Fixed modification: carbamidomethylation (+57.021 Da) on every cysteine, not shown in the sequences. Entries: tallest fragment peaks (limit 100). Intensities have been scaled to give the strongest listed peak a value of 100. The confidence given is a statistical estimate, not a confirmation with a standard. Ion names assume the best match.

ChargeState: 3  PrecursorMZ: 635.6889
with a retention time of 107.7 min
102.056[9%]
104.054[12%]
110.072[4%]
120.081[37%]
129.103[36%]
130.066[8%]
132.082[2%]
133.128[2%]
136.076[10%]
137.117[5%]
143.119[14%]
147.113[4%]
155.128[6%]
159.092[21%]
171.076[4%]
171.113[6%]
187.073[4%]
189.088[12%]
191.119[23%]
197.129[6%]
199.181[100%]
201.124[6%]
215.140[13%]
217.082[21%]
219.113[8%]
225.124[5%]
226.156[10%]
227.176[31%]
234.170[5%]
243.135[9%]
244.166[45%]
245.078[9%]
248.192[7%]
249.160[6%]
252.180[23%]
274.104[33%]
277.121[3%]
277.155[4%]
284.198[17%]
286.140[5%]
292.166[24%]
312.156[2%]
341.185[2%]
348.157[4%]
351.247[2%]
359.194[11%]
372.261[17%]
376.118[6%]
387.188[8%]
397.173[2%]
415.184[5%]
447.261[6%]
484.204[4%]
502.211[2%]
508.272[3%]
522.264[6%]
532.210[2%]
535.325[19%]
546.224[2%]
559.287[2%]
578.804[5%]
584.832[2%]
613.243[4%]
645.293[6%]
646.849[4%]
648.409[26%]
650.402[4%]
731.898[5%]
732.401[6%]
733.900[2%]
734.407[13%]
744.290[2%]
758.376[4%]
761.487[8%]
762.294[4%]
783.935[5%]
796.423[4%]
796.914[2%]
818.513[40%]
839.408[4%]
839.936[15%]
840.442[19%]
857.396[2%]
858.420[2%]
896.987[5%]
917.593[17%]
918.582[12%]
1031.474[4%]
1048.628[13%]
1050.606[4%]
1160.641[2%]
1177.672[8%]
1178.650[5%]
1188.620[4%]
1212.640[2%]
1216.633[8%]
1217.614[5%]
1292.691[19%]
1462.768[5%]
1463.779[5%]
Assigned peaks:
ion	m/z
immonium E	102.056
immonium M	104.054
y1-H2O	129.103
immonium Y	136.076
y1	147.113
a2	199.181
y2-H2O	226.156
b2	227.176
y2	244.166
int. SEG	274.104
int. GII	284.198
int. GID	286.140
y3	372.261
int. DEM	376.118
int. LSEG	387.188
int. EGID	415.184
int. GIIY	447.261
y4	535.325
y11^2	646.849
y5	648.409
y13^2	731.898
y13^2 iso1	732.401
y6	761.487
y14^2	796.423
y7	818.513
b8-H2O	839.408
y15^2	839.936
y15^2 iso1	840.442
y8	917.593
y9	1048.628
y10-NH3	1160.641
y10	1177.672
y11	1292.691
Top candidate: LLSEGIDEMVGIIYKPK (99%)
PTMs: none; Formula: C87H145N19O26S; Precursor mass error: +6.3 ppm; Explained intensity: 55%; Cleavages seen: 14 of 16; Taxon: Homo sapiens; Measured neutral mass: 1904.045 Da

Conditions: Taxonomy: Homo sapiens. Experimental condition: material: cultured cells; method: SILAC triplex (light, medium, heavy), Q Exactive HCD DDA; mixed cell types: embryonic stem cells, embryonic stem cell-derived MSC, bone marrow-derived MSC; extract: cytosolic protein fraction; fraction: 3. Precursor fragmentation: HCD.